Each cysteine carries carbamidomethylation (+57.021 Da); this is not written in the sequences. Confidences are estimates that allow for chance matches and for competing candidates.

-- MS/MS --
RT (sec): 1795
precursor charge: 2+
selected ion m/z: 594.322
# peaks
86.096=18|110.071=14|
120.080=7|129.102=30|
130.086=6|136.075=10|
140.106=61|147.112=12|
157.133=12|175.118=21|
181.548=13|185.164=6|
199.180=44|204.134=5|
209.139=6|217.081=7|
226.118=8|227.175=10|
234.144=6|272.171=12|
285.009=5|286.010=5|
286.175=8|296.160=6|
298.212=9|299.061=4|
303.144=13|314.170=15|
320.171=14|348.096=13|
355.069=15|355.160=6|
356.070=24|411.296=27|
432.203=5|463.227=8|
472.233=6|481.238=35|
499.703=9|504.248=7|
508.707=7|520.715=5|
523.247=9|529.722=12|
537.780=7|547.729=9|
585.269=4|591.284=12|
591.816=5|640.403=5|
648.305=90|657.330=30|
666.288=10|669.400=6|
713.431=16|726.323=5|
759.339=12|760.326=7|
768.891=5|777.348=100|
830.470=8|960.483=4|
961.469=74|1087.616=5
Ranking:
* LLK[+56.0262]EGSSNQR (0.90)
PTMs: propionylation on K3
Molecular formula: C49H86N16O18
Monoisotopic mass: 1186.6306 Da
Measured neutral mass: 1186.629 Da
Order taken from the database: S7-Q9
Assignments:
175.118	y1
504.248	y4
591.284	y5
648.305	y6
777.348	y7
961.469	y8
481.238	y8++
537.780	y9++
227.175	b2
411.296	b3
759.339	y7-H2O
760.326	y7-NH3
472.233	y8-H2O++
199.180	a2
286.175	int(K[+56.0262]E-CO)
296.160	int(K[+56.0262]E-H2O)
298.212	int(LK[+56.0262])
314.170	int(K[+56.0262]E)
86.096	Imm-L/I

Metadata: The study covers Escherichia coli and Homo sapiens. The study tests whether pre-fixing cells with 4% formaldehyde, optionally followed by Triton X-100 permeabilization, preserves cell structure and improves in situ protein labeling and crosslinking for crosslinking mass spectrometry. These runs are monovalent NHS-ester labeling experiments in A549 lung carcinoma cells, comparing live cells with formaldehyde-fixed and fixed plus permeabilized cells, to measure the percent of the proteome labeled. Sample details: strain: A549; material: cells; treatment: no fixation; dose: 1 mM labeling reagent; time: 30 min labeling; medium: Ham's F-12K with 10% FBS. Digestion of the proteins employed trypsin. Data were collected with HCD fragmentation on Orbitrap Eclipse.